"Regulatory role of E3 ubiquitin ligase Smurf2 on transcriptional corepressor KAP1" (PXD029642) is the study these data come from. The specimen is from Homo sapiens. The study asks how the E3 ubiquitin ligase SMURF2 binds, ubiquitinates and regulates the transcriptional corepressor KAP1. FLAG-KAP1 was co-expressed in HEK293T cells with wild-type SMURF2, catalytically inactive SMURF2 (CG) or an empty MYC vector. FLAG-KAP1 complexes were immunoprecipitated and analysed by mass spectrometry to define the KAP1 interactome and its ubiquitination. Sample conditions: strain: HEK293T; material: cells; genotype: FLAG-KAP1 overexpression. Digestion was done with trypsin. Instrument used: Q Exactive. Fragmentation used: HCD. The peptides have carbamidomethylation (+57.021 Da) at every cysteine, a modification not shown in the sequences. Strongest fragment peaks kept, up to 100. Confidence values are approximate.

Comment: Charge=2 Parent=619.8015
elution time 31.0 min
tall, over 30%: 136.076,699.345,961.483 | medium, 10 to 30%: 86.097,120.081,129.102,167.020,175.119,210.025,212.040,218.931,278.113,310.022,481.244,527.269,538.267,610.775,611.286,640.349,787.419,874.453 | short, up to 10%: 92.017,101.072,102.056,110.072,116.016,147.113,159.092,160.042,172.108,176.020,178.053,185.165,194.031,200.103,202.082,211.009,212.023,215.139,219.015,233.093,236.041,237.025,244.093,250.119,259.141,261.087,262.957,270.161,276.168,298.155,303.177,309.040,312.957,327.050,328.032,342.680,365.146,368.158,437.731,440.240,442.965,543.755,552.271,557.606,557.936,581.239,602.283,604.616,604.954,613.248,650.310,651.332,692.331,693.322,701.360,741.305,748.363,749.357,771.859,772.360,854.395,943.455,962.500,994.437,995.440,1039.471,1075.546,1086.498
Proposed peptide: YNSSFISHQR
Estimated probability: 99%
Other possibilities: -
PTMs: none | Elemental formula: C54H79N17O17 | Monoisotopic mass: 1237.5840 Da | Precursor error: +3.6 ppm | Cleavages seen: 9 of 9 | Protein match: Zinc finger protein 485 (ZNF485, Q8NCK3) | Neutral mass: 1237.588 Da | Residues the ladder does not order: none
Annotation: 86.097 (imm(L/I)); 101.072 (imm(Q)); 110.072 (imm(H)); 120.081 (imm(F)); 136.076 (imm(Y)); 175.119 (y1); 202.082 (internal-NS); 250.119 (a2); 261.087 (b2-NH3); 278.113 (b2); 303.177 (y2); 365.146 (b3); 437.731 (y7^2+); 440.240 (y3); 481.244 (y8^2+); 527.269 (y4); 538.267 (y9^2+); 581.239 (b5-H2O); 611.286 (prec-NH3^2+); 640.349 (y5); 787.419 (y6); 874.453 (y7); 961.483 (y8)